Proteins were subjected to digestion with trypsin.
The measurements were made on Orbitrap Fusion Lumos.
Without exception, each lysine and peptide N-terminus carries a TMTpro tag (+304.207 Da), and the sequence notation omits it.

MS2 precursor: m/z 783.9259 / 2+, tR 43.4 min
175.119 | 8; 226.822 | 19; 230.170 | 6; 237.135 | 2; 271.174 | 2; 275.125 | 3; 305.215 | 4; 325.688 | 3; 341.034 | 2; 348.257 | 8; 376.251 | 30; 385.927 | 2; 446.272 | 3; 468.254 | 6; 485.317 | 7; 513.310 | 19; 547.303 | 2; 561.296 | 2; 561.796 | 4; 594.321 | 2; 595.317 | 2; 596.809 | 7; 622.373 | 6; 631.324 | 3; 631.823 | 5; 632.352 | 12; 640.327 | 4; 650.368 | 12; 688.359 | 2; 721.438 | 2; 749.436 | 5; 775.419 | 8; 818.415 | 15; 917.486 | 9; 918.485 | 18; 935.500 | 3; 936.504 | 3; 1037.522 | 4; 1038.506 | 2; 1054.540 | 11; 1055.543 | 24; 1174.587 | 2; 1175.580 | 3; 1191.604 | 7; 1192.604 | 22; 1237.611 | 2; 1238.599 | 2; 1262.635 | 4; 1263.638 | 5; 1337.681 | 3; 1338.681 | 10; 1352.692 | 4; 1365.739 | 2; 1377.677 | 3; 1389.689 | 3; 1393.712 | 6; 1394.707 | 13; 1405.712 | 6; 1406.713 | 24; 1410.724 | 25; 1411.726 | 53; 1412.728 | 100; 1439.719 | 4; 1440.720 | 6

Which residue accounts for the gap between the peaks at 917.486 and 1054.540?
Gap: 137.054 | Match: histidine (H) | Residue mass: 137.059

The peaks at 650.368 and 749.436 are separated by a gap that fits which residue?
The residue mass of valine (V) is 99.068, which matches the gap of 99.068.

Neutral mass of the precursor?
The m/z less the proton mass (1.00728), all multiplied by 2, is 1565.837 Da.

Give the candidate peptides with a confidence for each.
AHHVGEWASLR - very high, 99%

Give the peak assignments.
175.119 (y(1)), 271.174 (y(2)-17), 305.215 (whole tag), 348.257 (a(1)), 376.251 (b(1)), 446.272 (y(4)), 468.254 (b(6)(2+)), 485.317 (a(2)), 513.310 (b(2)), 561.296 (b(7)(2+)), 596.809 (b(8)(2+)), 622.373 (a(3)), 631.324 (b(9)-18(2+)), 631.823 (b(9)-18(2+) iso1), 632.352 (y(5)), 640.327 (b(9)(2+)), 650.368 (b(3)), 721.438 (a(4)), 749.436 (b(4)), 775.419 (prec-17(2+)), 818.415 (y(7)), 917.486 (y(8)), 935.500 (b(6)), 936.504 (b(6) iso1), 1037.522 (y(9)-17), 1054.540 (y(9)), 1191.604 (y(10)), 1192.604 (b(8))

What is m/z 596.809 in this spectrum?
At m/z 596.809: b(8)(2+), corresponding to the first 8 residues (AHHVGEWA), charge 2+.

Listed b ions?
b1, b2, b3, b4, b6, b7, b8 and b9.